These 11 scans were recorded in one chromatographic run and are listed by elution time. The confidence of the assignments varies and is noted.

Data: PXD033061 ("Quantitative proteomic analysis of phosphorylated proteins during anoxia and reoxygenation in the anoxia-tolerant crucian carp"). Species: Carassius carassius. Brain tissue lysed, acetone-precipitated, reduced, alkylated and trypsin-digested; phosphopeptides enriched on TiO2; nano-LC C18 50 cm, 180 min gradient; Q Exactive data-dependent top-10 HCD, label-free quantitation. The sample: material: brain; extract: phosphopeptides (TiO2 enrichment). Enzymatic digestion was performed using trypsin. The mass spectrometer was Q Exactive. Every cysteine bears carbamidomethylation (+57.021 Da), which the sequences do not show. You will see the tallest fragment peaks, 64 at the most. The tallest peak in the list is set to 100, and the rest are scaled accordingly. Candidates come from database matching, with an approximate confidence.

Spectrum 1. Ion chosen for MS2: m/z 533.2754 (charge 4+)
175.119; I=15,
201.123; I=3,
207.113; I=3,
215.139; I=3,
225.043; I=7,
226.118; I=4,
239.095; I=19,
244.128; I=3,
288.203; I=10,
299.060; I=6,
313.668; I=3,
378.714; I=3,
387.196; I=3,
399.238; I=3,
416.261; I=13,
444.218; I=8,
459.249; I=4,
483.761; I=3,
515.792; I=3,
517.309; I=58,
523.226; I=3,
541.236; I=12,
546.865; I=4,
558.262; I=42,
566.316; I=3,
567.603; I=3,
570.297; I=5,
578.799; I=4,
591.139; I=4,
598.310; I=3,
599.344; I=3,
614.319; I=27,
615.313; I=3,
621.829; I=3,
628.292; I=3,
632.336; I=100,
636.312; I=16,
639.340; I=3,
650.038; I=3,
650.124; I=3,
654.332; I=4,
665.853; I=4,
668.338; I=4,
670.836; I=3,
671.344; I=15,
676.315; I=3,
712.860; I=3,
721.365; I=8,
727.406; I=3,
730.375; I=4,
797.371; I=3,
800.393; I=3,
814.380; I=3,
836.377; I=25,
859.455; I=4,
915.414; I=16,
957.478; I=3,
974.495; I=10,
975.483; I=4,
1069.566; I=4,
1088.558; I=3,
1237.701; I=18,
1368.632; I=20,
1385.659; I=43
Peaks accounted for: 175.119 = y1+; 288.203 = y2+; 416.261 = y3+; 517.309 = y4+; 632.336 = y5+; 859.455 = y7+; 974.495 = y8+; 665.853 = y11++; 730.375 = y12++; 387.196 = b5+; 444.218 = b6+; 558.262 = b7+; 671.344 = b8+; 800.393 = b9+; 915.414 = b10+; 578.799 = b12++; 636.312 = b13++; 1385.659 = b14+; 399.238 = y3-NH3+; 614.319 = y5-H2O+; 615.313 = y5-NH3+; 727.406 = y6-H2O+; 957.478 = y8-NH3+; 1069.566 = y9-H2O+; 721.365 = y12-H2O++; 226.118 = b3-NH3+; 541.236 = b7-NH3+; 654.332 = b8-NH3+; 570.297 = b12-NH3++; 1368.632 = b14-NH3+; 244.128 = DK internal
Top hit: KGGGSGNLEDKIDNLDTQIR
P(correct): 0.99
Could also be: -
Modified residues: none; Matched intensity: 74%; Backbone bonds with an ion: 14 of 19; Order taken from the database: K1-S5, K11-I12

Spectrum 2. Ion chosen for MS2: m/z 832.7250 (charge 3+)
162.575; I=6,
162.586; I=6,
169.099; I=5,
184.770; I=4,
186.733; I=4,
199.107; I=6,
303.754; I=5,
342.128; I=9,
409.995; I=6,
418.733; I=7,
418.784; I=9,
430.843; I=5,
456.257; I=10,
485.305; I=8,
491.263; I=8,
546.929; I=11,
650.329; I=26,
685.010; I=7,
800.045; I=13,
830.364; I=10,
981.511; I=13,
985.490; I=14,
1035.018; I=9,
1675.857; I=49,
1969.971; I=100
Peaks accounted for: 456.257 = y4+; 981.511 = y8+; 491.263 = y8++; 1675.857 = y14+; 199.107 = b2+; 1969.971 = y17-H3PO4+; 985.490 = y17-H3PO4++
Top hit: TPTEPQS(ph)PQRSPEPWLEPSPR
P(correct): 0.55
Could also be: TPTEPQSPQRS(ph)PEPWLEPSPR, 0.35
The site of the modification is ambiguous.

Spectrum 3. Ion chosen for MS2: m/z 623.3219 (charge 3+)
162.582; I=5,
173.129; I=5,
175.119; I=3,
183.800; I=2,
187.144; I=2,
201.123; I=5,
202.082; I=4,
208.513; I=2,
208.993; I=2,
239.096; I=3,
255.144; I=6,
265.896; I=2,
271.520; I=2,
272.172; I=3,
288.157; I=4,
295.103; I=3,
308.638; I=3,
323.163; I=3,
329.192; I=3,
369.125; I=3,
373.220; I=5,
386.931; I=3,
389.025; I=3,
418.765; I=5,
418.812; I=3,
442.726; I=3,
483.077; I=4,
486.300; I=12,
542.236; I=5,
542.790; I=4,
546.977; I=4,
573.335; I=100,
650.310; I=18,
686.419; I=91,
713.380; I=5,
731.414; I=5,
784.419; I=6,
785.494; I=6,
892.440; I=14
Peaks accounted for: 175.119 = y1+; 272.172 = y2+; 373.220 = y3+; 486.300 = y4+; 573.335 = y5+; 686.419 = y6+; 785.494 = y7+; 201.123 = b2+; 288.157 = b3+; 542.236 = b10++; 255.144 = y2-NH3+; 713.380 = b7-H3PO4+; 784.419 = b8-H3PO4+; 542.790 = b11-H3PO4++; 173.129 = a2+; 202.082 = SN internal
Top hit: SISKDS(ph)LASNVISITPR
P(correct): 0.70
Could also be: SIS(ph)KDSLASNVISITPR, 0.15; SISKDSLAS(ph)NVISITPR, 0.10
The site of the modification is ambiguous.

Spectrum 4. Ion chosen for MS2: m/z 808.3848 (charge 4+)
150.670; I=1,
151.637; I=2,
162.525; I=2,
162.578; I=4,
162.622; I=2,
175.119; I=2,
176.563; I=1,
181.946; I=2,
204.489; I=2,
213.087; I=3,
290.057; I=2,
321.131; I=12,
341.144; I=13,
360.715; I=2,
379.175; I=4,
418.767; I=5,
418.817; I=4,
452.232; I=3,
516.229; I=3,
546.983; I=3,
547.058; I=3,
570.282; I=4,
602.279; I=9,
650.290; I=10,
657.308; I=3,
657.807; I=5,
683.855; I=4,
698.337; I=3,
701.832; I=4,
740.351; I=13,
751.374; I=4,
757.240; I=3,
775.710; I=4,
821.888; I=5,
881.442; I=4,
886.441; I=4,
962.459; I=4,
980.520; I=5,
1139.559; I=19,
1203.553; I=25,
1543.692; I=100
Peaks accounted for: 175.119 = y1+; 379.175 = y3+; 516.229 = y4+; 962.459 = y8+; 1203.553 = y11+; 602.279 = y11++; 1543.692 = y14+; 821.888 = y15++; 881.442 = b7+; 980.520 = b8+; 701.832 = b12++; 751.374 = b13++; 1139.559 = y11-CH4SO+; 570.282 = y11-CH4SO++; 657.308 = y12-H2O++; 657.807 = y12-NH3++; 213.087 = PD internal; 341.144 = PDQ internal
Top hit: IPHLQYEVGSYDVSVPDQPGSFDAIHGM(ox)R
P(correct): 0.90
Could also be: -
Modified residues: oxidation on M28; Matched intensity: 71%; Backbone bonds with an ion: 11 of 28; Order taken from the database: I1-E7, G9-D12, P16-Q18, P19-S21, F22-I25, G27-M28

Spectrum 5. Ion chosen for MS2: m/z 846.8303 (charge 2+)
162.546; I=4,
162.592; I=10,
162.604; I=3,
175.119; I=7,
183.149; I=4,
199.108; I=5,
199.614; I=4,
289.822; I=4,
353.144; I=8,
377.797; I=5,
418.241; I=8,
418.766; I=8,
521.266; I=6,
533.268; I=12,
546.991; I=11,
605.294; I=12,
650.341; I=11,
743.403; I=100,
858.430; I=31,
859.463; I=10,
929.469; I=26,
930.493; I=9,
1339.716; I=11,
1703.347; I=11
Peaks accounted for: 175.119 = y1+; 418.241 = y4+; 533.268 = y5+; 743.403 = y7+; 858.430 = y8+; 929.469 = y9+
Top hit: (ac)-SGTT(ph)S(ph)QADPIDATAR
P(correct): 0.25
Could also be: (ac)-S(ph)GTTS(ph)QADPIDATAR, 0.20; (ac)-SGT(ph)TS(ph)QADPIDATAR, 0.15; (ac)-S(ph)GTT(ph)SQADPIDATAR, 0.15
The site of the modification is ambiguous.

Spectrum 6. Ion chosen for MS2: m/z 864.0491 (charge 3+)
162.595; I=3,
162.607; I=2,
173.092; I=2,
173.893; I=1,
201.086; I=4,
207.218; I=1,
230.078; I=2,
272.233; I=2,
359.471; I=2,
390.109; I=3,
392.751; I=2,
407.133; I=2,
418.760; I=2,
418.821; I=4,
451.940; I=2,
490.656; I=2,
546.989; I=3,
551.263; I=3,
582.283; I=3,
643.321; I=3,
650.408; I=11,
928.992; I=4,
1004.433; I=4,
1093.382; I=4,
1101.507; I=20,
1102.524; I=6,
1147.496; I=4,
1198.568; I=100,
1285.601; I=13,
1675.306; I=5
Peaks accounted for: 1101.507 = y11+; 551.263 = y11++; 1198.568 = y12+; 1285.601 = y13+; 1004.433 = y19++; 490.656 = b8++; 1093.382 = b9+; 1102.524 = b21-H3PO4++
Top hit: SLSKS(ph)DS(ph)DLLVSPPGEEETGLGGR
P(correct): 0.15
Could also be: SLS(ph)KSDS(ph)DLLVSPPGEEETGLGGR, 0.15; SLS(ph)KS(ph)DSDLLVSPPGEEETGLGGR, 0.15; S(ph)LSKS(ph)DSDLLVSPPGEEETGLGGR, 0.15
The site of the modification is ambiguous.

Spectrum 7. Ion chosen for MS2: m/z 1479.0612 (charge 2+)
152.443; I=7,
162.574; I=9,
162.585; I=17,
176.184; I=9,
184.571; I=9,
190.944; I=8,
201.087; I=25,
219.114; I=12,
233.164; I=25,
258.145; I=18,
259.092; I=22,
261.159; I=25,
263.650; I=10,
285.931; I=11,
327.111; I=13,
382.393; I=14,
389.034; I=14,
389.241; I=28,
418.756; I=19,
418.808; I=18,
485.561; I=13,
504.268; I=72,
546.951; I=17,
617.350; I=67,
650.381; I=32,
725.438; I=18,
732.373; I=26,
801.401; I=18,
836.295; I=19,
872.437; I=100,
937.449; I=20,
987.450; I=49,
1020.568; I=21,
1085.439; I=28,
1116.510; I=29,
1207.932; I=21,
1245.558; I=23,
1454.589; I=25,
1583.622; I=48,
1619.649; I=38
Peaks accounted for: 389.241 = y3+; 504.268 = y4+; 617.350 = y5+; 732.373 = y6+; 1085.439 = y9+; 261.159 = b2+; 258.145 = y2-H2O+; 801.401 = y7-H3PO4+; 872.437 = y8-H3PO4+; 987.450 = y9-H3PO4+; 1116.510 = y10-H3PO4+; 1245.558 = y11-H3PO4+; 1583.622 = y13-H2O+; 233.164 = a2+; 201.087 = AE internal; 219.114 = FA internal; 259.092 = EE internal
Top hit: IFAEEEDDYEDEEEEDAS(ph)DLDIEK
P(correct): 0.90
Could also be: -
Modified residues: phosphorylation on S18; Matched intensity: 62%; Backbone bonds with an ion: 6 of 23; Order taken from the database: I1-F2, A3-E15, D16-S18, I22-K24

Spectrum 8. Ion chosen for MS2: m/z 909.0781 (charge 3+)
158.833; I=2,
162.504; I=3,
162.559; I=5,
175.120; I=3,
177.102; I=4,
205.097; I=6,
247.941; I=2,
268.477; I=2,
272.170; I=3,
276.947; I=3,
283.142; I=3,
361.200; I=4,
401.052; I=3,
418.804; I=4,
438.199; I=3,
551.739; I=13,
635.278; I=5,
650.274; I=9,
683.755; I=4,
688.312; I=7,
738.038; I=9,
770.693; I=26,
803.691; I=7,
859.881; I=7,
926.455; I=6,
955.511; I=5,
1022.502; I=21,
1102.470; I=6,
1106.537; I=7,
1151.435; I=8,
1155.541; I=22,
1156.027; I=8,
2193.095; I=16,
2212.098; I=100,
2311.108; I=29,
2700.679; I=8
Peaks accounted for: 175.120 = y1+; 272.170 = y2+; 1102.470 = y10+; 551.739 = y10++; 683.755 = y12++; 1156.027 = y22++; 205.097 = b2+; 1155.541 = y23-H3PO4++; 177.102 = a2+
Top hit: GFIPPSLTSSTLASPS(ph)PPSSGHST(ph)PR
P(correct): 0.20
Could also be: GFIPPSLTSSTLASPS(ph)PPSSGHS(ph)TPR, 0.10; GFIPPSLTSSTLASPS(ph)PPSS(ph)GHSTPR, 0.10; GFIPPSLTSSTLASPS(ph)PPS(ph)SGHSTPR, 0.05
The site of the modification is ambiguous.

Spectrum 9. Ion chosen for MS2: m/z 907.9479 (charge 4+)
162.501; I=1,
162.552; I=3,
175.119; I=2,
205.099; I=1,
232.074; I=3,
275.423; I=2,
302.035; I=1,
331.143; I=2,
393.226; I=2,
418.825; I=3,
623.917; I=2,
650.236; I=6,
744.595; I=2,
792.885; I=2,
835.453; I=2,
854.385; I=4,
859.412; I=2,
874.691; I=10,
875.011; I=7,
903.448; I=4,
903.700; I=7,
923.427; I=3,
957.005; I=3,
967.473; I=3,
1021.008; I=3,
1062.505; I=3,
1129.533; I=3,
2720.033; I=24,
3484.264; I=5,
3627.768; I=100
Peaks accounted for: 175.119 = y1+; 393.226 = y3+; 835.453 = y7+; 1021.008 = y17++; 1062.505 = y27+++; 232.074 = b2+; 331.143 = b3+; 854.385 = b8+; 967.473 = b9+; 859.412 = b15++; 923.427 = b16++; 903.448 = p-H2O++++; 903.700 = p-NH3++++
Top hit: ACVIHGTDLKDYSQEQIDEVLQNHTEIVFAR
P(correct): 0.90
Could also be: -
Modified residues: only the fixed ones; Matched intensity: 18%; Backbone bonds with an ion: 11 of 30; Order taken from the database: A1-C2, H5-D8, K10-Q14, I17-H24, T25-V28, F29-A30

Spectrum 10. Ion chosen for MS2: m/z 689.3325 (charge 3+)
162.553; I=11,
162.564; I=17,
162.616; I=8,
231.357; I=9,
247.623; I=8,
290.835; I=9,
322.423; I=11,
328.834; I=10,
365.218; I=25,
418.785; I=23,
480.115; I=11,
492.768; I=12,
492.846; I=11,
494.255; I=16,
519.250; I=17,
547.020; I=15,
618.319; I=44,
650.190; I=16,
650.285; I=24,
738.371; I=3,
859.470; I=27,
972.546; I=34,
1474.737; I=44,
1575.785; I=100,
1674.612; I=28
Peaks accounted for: 519.250 = y4+; 618.319 = y5+; 859.470 = y8+; 972.546 = y9+; 1474.737 = y14+; 1575.785 = y15+; 494.255 = b5-H3PO4+
Top hit: (pyro)-QVS(ph)LTDDGSKLGALVQSER
P(correct): 0.50
Could also be: (pyro)-QVSLT(ph)DDGSKLGALVQSER, 0.30; (pyro)-QVSLTDDGS(ph)KLGALVQSER, 0.10
The site of the modification is ambiguous.

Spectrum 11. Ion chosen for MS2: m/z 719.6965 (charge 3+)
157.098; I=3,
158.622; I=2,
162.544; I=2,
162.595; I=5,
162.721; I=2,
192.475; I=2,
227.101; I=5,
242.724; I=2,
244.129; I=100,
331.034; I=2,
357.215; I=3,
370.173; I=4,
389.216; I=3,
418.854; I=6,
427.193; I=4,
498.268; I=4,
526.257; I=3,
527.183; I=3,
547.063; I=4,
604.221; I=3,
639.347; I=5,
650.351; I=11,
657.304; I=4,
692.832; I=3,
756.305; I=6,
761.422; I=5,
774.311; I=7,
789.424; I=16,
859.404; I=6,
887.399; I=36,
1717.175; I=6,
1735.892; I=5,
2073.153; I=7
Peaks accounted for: 244.129 = y2+; 357.215 = y3+; 774.311 = b6+; 887.399 = b7+; 657.304 = b12++; 227.101 = y2-NH3+; 756.305 = b6-H2O+; 789.424 = b7-H3PO4+; 859.404 = a7+; 157.098 = GV internal; 370.173 = PSGQ internal; 389.216 = LFQ internal; 427.193 = PSGQG internal
Top hit: SRS(ph)VTYLPSGQGVLFQIPQ
P(correct): 0.45
Could also be: S(ph)RSVTYLPSGQGVLFQIPQ, 0.35; SRSVT(ph)YLPSGQGVLFQIPQ, 0.10
The site of the modification is ambiguous.